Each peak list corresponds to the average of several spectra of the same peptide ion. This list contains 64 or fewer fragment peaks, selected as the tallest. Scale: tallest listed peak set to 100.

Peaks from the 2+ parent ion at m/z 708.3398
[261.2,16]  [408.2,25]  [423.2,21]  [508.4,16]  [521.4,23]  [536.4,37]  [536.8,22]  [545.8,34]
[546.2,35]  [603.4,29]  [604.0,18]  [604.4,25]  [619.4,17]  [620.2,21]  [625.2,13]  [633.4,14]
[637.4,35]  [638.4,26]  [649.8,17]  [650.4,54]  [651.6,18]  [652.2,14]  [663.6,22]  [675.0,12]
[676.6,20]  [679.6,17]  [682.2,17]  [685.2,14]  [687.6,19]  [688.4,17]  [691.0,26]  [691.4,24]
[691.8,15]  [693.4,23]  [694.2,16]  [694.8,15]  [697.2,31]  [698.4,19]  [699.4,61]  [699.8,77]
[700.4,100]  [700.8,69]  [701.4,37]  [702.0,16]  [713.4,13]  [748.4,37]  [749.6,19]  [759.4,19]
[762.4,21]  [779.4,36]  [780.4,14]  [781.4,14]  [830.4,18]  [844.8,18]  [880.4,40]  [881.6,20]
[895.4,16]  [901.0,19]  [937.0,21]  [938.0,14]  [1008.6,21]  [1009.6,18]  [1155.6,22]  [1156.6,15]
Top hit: Q[Gln->pyro-Glu]VDPLTEELM[Oxidation]NK
Probability: 99%
Competing matches: none
PTMs: cyclisation to pyroglutamate on Q1 and oxidation on M10
Formula: C60H98N14O23S
Calculated mass: 1414.6650 Da
Explained intensity: 42%
Backbone bonds with an ion: 9 of 11
Order not fixed by the main ion series: Q1-V2, N11-K12
Ions assigned: 261.2 is y2 | 408.2 is y3 | 521.4 is y4 | 650.4 is y5 | 779.4 is y6 | 880.4 is y7 | 546.2 is y9++ | 603.4 is y10++ | 423.2 is b4 | 536.4 is b5 | 637.4 is b6 | 895.4 is b8 | 1008.6 is b9 | 1155.6 is b10 | 633.4 is y5-NH3 | 762.4 is y6-NH3 | 619.4 is b6-H2O | 748.4 is b7-H2O | 508.4 is a5 | 699.8 is prec-H2O++ | 651.6 is y5 M+1 | 749.6 is b7-H2O M+1 | 780.4 is y6 M+1 | 881.6 is y7 M+1 | 1156.6 is b10 M+1

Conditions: This one is from Danio rerio. Ions fragmented via CID. Low-resolution MS/MS; allow 0.5 m/z on fragment masses.